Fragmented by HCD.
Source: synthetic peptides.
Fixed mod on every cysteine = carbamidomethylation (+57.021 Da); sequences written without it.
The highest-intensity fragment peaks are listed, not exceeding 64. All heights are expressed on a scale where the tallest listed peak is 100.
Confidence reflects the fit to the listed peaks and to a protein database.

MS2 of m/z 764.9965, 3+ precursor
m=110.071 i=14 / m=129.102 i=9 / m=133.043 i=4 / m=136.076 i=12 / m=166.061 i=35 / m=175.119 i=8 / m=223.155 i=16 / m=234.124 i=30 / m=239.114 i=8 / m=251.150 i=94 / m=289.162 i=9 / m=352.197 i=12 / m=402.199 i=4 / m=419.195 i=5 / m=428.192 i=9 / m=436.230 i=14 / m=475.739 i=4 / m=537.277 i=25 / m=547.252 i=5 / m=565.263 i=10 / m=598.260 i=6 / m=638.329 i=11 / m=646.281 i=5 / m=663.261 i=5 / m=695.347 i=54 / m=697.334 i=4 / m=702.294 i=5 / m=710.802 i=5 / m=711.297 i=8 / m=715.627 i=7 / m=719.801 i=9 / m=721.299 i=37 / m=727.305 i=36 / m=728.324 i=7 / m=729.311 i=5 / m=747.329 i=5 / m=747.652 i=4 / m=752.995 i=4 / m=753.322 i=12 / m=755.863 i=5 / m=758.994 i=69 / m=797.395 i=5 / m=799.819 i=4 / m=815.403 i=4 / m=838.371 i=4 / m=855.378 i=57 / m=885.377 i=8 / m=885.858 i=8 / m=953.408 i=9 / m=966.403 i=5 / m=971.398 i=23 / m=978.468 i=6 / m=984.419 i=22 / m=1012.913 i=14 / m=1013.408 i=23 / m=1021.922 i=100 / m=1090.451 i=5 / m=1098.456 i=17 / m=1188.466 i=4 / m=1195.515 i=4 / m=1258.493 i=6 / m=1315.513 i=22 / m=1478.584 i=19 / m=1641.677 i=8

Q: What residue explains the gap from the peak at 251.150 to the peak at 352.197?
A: Here the gap is 101.047, a match for threonine (T) with its residue mass of 101.048.

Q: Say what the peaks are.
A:
y1	175.119
y2	289.162
y3	436.230
y4	537.277
y5	638.329
y6	695.347
y7	855.378
y7^2+	428.192
y8	984.419
y9	1098.456
y10	1258.493
y11	1315.513
y12	1478.584
y14^2+	885.377
y16^2+	971.398
y17^2+	1021.922
y18^2+	1090.451
y18^3+	727.305
b2	251.150
b3	352.197
b7	815.403
b8	978.468
b10	1195.515
b10^2+	598.260
b12^2+	719.801
b13^2+	799.819
y8-H2O	966.403
y17-H2O^2+	1012.913
y17-NH3^2+	1013.408
b7-H2O	797.395
b11-H2O^2+	646.281
b12-H2O^2+	710.802
b12-NH3^2+	711.297
a2	223.155
precursor-H2O^3+	758.994
internal HT	239.114
internal TGDK	402.199
imm. H	110.071
imm. C(cam)	133.043
imm. Y	136.076

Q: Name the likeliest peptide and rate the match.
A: IHTGDKYYGCNECGTTFNR
Confidence: near certain, 99%
Close rivals: n/a